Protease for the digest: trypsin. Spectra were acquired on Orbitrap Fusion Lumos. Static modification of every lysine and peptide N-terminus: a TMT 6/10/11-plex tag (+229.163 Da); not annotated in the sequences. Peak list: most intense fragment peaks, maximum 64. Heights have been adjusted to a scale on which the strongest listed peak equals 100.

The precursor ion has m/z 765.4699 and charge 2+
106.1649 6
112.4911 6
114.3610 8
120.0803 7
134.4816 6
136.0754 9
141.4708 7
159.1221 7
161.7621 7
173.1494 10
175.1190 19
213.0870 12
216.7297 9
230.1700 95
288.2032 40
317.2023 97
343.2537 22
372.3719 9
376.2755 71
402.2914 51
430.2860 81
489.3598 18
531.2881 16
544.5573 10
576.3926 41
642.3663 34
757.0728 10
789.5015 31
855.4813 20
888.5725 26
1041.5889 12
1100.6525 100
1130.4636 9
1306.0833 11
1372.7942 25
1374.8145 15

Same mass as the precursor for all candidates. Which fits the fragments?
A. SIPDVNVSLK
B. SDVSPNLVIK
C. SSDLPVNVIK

Answer: A
Count of matched b and y ions: 10 for A, 5 for B and 4 for C.

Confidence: 99%
Assignments: 213.0870 int. PD, 230.1700 tag ion, 317.2023 b1, 376.2755 y1, 402.2914 a2, 430.2860 b2, 489.3598 y2, 576.3926 y3, 642.3663 b4, 789.5015 y5, 855.4813 b6, 888.5725 y6, 1100.6525 y8